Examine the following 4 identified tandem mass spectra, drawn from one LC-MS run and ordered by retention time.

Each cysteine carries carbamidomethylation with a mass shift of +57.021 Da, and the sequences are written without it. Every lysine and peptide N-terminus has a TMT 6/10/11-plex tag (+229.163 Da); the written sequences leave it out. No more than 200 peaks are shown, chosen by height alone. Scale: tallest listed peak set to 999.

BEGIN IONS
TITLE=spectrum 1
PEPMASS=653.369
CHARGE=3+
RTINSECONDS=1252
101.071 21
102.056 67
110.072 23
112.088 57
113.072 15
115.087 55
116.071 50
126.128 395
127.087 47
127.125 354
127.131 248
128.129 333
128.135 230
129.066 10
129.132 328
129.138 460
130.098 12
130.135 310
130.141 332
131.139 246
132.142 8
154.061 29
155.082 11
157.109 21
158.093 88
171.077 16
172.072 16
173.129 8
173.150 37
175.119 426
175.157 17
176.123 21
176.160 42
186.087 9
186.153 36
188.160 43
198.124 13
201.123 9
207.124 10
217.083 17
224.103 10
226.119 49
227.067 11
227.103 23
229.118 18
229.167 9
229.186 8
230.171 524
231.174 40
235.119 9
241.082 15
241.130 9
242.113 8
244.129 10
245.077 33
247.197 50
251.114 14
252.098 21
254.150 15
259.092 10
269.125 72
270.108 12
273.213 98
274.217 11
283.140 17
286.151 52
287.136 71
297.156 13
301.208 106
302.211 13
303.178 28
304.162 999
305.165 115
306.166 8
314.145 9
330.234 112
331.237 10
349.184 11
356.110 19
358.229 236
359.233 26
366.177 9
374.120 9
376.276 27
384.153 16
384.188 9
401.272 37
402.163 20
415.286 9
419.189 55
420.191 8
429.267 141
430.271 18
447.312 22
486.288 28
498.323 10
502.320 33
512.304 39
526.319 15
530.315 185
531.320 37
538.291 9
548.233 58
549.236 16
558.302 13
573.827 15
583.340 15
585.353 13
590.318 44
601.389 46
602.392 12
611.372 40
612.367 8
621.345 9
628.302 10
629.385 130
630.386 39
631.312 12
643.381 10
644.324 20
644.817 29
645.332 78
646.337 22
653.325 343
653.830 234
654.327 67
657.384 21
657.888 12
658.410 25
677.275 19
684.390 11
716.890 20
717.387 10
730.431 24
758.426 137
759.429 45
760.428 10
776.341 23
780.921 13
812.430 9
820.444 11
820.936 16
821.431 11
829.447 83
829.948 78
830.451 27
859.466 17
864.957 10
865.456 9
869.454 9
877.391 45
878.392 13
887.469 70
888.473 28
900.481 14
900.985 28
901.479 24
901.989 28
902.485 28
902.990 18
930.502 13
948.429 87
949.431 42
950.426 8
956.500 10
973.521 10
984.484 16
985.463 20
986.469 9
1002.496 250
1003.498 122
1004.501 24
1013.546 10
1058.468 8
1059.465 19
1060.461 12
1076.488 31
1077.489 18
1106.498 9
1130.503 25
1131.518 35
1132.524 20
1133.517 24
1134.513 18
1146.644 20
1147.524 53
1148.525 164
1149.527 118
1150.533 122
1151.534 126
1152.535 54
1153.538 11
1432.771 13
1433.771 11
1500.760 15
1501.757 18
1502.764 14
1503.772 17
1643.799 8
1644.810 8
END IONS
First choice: APQGTQGSKPAQSSR
Certainty: secure
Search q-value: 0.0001
Species: Mus musculus
Neutral mass: 1957.085 Da
What each peak is: immonium Q (101.071); immonium R-17 (112.088); reporter (126.128); reporter (127.125); reporter (127.131); reporter (128.129); reporter (128.135); reporter (129.132); reporter (129.138); reporter (130.135); reporter (130.141); reporter (131.139); reporter 13C (132.142); y1-18 (157.109); y1-17 (158.093); y1 (175.119); y1 13C (176.123); tag ion (230.171); tag ion 13C (231.174); a1 (273.213); a1 13C (274.217); b1 (301.208); b1 13C (302.211); y3 (349.184); a3 (498.323); b3 (526.319); y9^2 (573.827); b4 (583.340); y6-17 (628.302); y6 (645.332); y6 13C (646.337); b9^2 (657.384); b9^2 13C (657.888); b5 (684.390); y12^2 (716.890); y12^2 13C (717.387); y13^2 (780.921); y14-18^2 (820.444); y14-17^2 (820.936); y14-17^2 13C (821.431); y14^2 (829.447); y14^2 13C (829.948); y14^2 13C2 (830.451); b8 (956.500); y9 (1146.644); y12 (1432.771); y12 13C (1433.771)

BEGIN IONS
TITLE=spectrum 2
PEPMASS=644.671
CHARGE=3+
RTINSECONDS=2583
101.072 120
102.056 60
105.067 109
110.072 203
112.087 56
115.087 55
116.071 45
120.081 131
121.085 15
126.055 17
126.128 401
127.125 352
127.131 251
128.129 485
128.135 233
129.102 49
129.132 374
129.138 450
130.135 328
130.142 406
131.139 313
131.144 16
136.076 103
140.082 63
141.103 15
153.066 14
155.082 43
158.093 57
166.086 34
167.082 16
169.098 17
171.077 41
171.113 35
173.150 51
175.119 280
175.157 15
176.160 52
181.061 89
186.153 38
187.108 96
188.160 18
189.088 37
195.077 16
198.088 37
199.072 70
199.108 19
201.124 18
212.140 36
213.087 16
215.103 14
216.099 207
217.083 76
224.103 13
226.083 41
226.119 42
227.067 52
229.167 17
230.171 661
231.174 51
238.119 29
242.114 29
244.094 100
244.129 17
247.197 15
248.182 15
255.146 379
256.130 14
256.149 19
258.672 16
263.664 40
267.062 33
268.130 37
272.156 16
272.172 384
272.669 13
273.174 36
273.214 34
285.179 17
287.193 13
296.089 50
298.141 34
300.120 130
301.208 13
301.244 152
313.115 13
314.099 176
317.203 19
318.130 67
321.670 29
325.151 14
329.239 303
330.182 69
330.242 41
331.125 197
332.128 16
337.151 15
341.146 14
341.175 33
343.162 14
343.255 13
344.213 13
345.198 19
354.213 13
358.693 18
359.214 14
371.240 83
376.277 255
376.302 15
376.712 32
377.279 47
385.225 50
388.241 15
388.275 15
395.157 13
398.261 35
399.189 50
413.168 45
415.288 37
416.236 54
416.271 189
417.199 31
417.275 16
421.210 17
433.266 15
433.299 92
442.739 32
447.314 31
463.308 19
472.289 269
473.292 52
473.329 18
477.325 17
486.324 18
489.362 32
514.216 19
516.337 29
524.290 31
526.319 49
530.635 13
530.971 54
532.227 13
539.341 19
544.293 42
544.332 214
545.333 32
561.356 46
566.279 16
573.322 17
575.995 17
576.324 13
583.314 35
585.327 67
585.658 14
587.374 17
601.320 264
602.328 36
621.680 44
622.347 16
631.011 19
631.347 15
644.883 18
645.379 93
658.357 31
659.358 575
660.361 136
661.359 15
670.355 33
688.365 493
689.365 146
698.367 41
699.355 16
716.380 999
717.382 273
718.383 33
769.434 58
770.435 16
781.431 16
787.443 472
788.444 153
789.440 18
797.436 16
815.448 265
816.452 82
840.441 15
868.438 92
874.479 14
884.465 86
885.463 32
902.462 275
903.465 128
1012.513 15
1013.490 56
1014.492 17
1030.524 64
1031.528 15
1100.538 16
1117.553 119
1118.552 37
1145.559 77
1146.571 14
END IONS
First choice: VSQDGVSQDVSETVPR
Certainty: secure
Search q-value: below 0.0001
Neutral mass: 1930.991 Da
What each peak is: immonium Q (101.072); immonium E (102.056); immonium R-17 (112.087); reporter (126.128); reporter (127.125); reporter (127.131); reporter (128.129); reporter (128.135); reporter (129.132); reporter (129.138); reporter (130.135); reporter (130.142); reporter (131.139); reporter (131.144); y1-17 (158.093); internal VS-18 (169.098); y1 (175.119); internal VS (187.108); internal SE-28 (189.088); internal SQ-18 (198.088); internal SE-18 (199.072); internal TV (201.124); internal DV (215.103); internal SQ (216.099); internal SE (217.083); internal GVS-18 (226.119); tag ion (230.171); tag ion 13C (231.174); internal QD (244.094); internal GVS (244.129); y2-17 (255.146); y2-17 13C (256.149); y2 (272.172); y2 13C (273.174); internal SET-18 (300.120); a1 (301.244); internal SQD-18 (313.115); internal SET (318.130); b1 (329.239); b1 13C (330.242); internal SQD (331.125); internal SQD 13C (332.128); internal QDV (343.162); y3-17 (354.213); y3 (371.240); a2 (388.275); b2-18 (398.261); b2 (416.271); internal VSET (417.199); b2 13C (417.275); y4 (472.289); y4 13C (473.292); a3 (516.337); b3-18 (526.319); b3 (544.332); b3 13C (545.333); y5-18 (583.314); b4 (659.358); b4 13C (660.361); b4 13C2 (661.359); y6-18 (670.355); y6 (688.365); y6 13C (689.365); b5-18 (698.367); b5-17 (699.355); b5 (716.380); b5 13C (717.382); b5 13C2 (718.383); b6-18 (797.436); b6 (815.448); b6 13C (816.452); b7-18 (884.465); b7-18 13C (885.463); y8 (902.462); y8 13C (903.465); y9-17 (1013.490); y9-17 13C (1014.492); y10 (1117.553); y10 13C (1118.552); b9 (1145.559); b9 13C (1146.571)

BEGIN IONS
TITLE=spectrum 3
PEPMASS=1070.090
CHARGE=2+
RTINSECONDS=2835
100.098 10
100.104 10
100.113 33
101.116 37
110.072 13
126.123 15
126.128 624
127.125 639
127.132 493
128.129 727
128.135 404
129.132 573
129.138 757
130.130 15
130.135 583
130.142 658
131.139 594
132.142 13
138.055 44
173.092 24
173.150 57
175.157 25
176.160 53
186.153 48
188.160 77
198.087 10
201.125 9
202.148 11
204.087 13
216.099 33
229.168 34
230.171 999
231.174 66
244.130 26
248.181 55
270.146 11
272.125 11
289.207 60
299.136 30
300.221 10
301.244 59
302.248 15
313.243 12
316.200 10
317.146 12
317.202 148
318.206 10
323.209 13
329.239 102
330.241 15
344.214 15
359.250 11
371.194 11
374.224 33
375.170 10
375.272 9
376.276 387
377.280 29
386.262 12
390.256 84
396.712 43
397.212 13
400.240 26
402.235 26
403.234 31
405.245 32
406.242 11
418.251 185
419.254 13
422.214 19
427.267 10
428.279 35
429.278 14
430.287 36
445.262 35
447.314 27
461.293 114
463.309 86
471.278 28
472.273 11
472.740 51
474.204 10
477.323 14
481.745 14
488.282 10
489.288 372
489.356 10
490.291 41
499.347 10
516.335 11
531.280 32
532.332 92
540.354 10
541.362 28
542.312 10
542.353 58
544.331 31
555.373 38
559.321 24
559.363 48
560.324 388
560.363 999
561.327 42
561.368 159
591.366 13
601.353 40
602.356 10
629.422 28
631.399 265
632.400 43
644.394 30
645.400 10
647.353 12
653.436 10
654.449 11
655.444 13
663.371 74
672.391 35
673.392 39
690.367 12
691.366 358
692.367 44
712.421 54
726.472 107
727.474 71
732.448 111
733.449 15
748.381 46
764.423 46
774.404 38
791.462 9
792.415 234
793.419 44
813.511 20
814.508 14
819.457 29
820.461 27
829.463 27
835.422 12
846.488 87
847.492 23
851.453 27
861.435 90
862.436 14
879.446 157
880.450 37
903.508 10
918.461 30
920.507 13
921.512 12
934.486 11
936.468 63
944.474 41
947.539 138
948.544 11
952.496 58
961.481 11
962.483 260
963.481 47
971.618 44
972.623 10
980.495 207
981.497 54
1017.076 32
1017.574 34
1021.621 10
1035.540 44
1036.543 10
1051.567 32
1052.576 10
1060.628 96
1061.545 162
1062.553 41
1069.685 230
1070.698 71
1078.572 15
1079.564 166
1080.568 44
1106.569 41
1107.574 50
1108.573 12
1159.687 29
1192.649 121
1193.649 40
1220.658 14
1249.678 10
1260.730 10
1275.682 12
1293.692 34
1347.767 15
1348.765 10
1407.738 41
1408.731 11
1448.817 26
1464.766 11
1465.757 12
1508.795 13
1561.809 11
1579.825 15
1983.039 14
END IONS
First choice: STAAMTSTVLTNTAPSK
Certainty: secure
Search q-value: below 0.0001
Species: Mus musculus
Neutral mass: 2138.165 Da
What each peak is: reporter (126.123); reporter (126.128); reporter (127.125); reporter (127.132); reporter (128.129); reporter (128.135); reporter (129.132); reporter (129.138); reporter (130.130); reporter (130.135); reporter (130.142); reporter (131.139); reporter 13C (132.142); internal TA (173.092); internal TN-18 (198.087); internal TV (201.125); internal TN (216.099); tag ion (230.171); tag ion 13C (231.174); internal TAA (244.130); internal TAP (270.146); a1 (289.207); internal TNT-18 (299.136); internal TNT (317.146); b1 (317.202); b1 13C (318.206); y1-17 (359.250); internal TAAM (375.170); y1 (376.276); y1 13C (377.280); a2 (390.256); b2-18 (400.240); b2 (418.251); b2 13C (419.254); a3 (461.293); y2 (463.309); b3-18 (471.278); b3 (489.288); b3 13C (490.291); a4 (532.332); b4-18 (542.312); y3-18 (542.353); b4 (560.324); y3 (560.363); b4 13C (561.327); y3 13C (561.368); y4 (631.399); y4 13C (632.400); a5 (663.371); b5 (691.366); b5 13C (692.367); y5 (732.448); y5 13C (733.449); a6 (764.423); b6-18 (774.404); b6 (792.415); b6 13C (793.419); y6-17 (829.463); y6 (846.488); y6 13C (847.492); a7 (851.453); b7-18 (861.435); b7-18 13C (862.436); b7 (879.446); b7 13C (880.450); y7 (947.539); y7 13C (948.544); a8 (952.496); b8-18 (962.483); b8-18 13C (963.481); b8 (980.495); b8 13C (981.497); a9 (1051.567); a9 13C (1052.576); y8 (1060.628); b9-18 (1061.545); b9-18 13C (1062.553); b9 (1079.564); b9 13C (1080.568); y9 (1159.687); b10 (1192.649); b10 13C (1193.649); y10 (1260.730); b11-18 (1275.682); b11 (1293.692); y11 (1347.767); y11 13C (1348.765); b12 (1407.738); b12 13C (1408.731); y12 (1448.817); b13 (1508.795); b14-18 (1561.809); b14 (1579.825)

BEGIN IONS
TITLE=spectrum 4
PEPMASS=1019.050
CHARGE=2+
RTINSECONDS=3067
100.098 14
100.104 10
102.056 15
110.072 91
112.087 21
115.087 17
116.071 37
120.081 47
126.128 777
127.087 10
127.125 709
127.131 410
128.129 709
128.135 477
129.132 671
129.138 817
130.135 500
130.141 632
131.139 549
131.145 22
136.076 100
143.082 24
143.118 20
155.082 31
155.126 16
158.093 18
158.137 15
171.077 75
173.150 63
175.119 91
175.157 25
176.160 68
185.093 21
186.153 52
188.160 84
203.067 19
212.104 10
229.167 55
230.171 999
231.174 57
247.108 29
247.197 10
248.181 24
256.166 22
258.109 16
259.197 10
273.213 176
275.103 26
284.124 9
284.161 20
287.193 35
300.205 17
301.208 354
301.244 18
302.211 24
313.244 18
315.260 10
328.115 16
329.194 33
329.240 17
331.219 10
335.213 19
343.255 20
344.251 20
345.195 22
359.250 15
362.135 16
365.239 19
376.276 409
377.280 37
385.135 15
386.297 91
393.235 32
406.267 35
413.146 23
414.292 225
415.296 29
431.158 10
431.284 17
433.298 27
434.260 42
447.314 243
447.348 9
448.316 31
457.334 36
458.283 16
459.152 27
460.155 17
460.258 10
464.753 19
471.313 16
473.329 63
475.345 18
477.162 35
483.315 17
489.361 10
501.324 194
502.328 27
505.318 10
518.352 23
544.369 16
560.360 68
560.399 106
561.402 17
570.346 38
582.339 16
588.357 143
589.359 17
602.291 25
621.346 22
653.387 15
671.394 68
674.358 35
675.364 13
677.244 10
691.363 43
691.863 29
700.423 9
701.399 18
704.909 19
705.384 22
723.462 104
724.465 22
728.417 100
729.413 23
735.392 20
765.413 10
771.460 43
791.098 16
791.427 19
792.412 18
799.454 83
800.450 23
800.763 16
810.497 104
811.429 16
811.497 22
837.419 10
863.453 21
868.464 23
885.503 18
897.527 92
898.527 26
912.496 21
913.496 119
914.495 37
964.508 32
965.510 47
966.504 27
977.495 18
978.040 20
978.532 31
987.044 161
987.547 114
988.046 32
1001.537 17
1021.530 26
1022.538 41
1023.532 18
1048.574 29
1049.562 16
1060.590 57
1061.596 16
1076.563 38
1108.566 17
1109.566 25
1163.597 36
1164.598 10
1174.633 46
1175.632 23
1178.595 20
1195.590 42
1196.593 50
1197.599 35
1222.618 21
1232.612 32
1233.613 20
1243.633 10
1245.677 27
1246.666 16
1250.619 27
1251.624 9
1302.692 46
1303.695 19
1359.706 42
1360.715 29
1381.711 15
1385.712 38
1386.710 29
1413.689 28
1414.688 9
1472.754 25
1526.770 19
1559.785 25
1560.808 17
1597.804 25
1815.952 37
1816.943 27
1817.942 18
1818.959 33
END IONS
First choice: ALSSM[Oxidation]GANYSSYLAK
Certainty: probable
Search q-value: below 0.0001
Species: Mus musculus
Neutral mass: 2036.085 Da
What each peak is: reporter (126.128); reporter (127.125); reporter (127.131); reporter (128.129); reporter (128.135); reporter (129.132); reporter (129.138); reporter (130.135); reporter (130.141); reporter (131.139); reporter (131.145); immonium Y (136.076); tag ion (230.171); tag ion 13C (231.174); a1 (273.213); b1 (301.208); b1 13C (302.211); y1-17 (359.250); y1 (376.276); y1 13C (377.280); a2 (386.297); b2 (414.292); b2 13C (415.296); y2 (447.314); y2 13C (448.316); a3 (473.329); b3-18 (483.315); b3 (501.324); b3 13C (502.328); a4 (560.360); y3 (560.399); y3 13C (561.402); b4-18 (570.346); b4 (588.357); b4 13C (589.359); b5-64 (671.394); y4 (723.462); y4 13C (724.465); b6-64 (728.417); b5 (735.392); b6 (792.412); b7-64 (799.454); b7-64 13C (800.450); y5 (810.497); y5 13C (811.497); b7 (863.453); y6 (897.527); y6 13C (898.527); b8-64 (913.496); b8-64 13C (914.495); b8 (977.495); p-64^2 (987.044); p-64^2 13C (987.547); p-64^2 13C2 (988.046); y7 (1060.590); y7 13C (1061.596); b9-64 (1076.563); b10-64 (1163.597); b10-64 13C (1164.598); y8 (1174.633); y8 13C (1175.632); y9 (1245.677); b11-64 (1250.619); b11-64 13C (1251.624); y10 (1302.692); y10 13C (1303.695); b12-64 (1413.689); b12-64 13C (1414.688); y12-64 (1472.754); b13-64 (1526.770); y13-64 (1559.785); b14-64 (1597.804)

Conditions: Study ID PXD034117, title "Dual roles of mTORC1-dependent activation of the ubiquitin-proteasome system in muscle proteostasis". Biological source: Mus musculus. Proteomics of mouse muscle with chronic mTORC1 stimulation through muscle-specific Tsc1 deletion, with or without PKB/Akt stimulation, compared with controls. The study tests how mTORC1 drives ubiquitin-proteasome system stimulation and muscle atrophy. The sample: material: skeletal muscle. Protein digestion was performed with trypsin. These spectra were measured on Q Exactive HF.